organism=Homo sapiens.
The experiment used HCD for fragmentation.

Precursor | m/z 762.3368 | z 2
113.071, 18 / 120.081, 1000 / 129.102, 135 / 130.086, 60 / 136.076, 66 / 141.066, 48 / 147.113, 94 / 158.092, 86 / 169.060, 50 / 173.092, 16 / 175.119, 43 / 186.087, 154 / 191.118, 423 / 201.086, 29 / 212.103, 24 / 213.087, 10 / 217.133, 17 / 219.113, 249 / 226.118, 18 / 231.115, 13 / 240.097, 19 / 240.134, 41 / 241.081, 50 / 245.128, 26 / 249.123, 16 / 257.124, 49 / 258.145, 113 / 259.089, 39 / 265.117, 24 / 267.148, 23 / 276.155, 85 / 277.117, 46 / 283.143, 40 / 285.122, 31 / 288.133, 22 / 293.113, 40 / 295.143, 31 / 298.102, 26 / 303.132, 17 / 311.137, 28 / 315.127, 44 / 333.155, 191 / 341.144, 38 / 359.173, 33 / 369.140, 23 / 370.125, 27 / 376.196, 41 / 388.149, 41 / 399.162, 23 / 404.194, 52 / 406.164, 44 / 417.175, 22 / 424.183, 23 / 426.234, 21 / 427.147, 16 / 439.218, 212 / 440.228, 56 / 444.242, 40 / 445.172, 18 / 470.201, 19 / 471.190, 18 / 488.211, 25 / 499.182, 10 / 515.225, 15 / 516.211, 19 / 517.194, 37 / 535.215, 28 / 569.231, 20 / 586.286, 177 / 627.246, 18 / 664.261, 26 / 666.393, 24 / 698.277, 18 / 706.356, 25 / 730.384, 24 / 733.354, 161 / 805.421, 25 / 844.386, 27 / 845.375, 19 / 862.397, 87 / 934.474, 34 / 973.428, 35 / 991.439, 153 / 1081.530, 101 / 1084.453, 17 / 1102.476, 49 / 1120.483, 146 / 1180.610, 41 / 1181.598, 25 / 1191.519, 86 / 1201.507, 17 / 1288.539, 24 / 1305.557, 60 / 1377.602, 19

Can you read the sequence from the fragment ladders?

Precursor m/z 762.3368, charge 2+, neutral mass 1522.659 Da.

y ions in order from the C-terminus, measured from water plus a proton (19.018):
y1 147.113: +128.095 = K
y2 276.155: +129.042 = E
y3 439.218: +163.063 = Y
y4 586.286: +147.068 = F
y5 733.354: +147.068 = F
y6 862.397: +129.043 = E
y7 991.439: +129.042 = E
y8 1120.483: +129.044 = E
y9 1191.519: +71.036 = A
y10 1305.557: +114.038 = N
Delta (MH+ - last y): 218.11 = a mass that would fit A + F

Take a proton (1.007) as the start and read the b series from the N-terminus:
b2 219.113: +218.106 = a mass that would fit A + F
b3 333.155: +114.042 = N
b4 404.194: +71.039 = A

That gives <218.106>NAEEEFFYEK; these steps do not settle the rest.

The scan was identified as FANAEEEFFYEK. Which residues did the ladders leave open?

Gap 218.106 -> FA (218.106)
Whole peptide: calculated 1522.662 Da, measured 1522.659.

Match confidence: 99%
Identified fragments: 147.113 is y1; 276.155 is y2; 439.218 is y3; 586.286 is y4; 733.354 is y5; 862.397 is y6; 991.439 is y7; 1120.483 is y8; 1191.519 is y9; 1305.557 is y10; 219.113 is b2; 333.155 is b3; 404.194 is b4; 129.102 is y1-H2O; 130.086 is y1-NH3; 258.145 is y2-H2O; 844.386 is y6-H2O; 845.375 is y6-NH3; 973.428 is y7-H2O; 1102.476 is y8-H2O; 1288.539 is y10-NH3; 515.225 is b5-H2O; 516.211 is b5-NH3; 191.118 is a2; 376.196 is a4; 158.092 is internal AN-CO; 173.092 is internal AE-CO; 186.087 is internal AN; 201.086 is internal AE; 249.123 is internal EF-CO; 257.124 is internal ANA; 265.117 is internal YE-CO; 267.148 is internal FF-CO; 277.117 is internal EF; 283.143 is internal FY-CO; 293.113 is internal YE; 295.143 is internal FF; 311.137 is internal FY; 315.127 is internal NAE; 424.183 is internal EFF; 120.081 is immonium F; 136.076 is immonium Y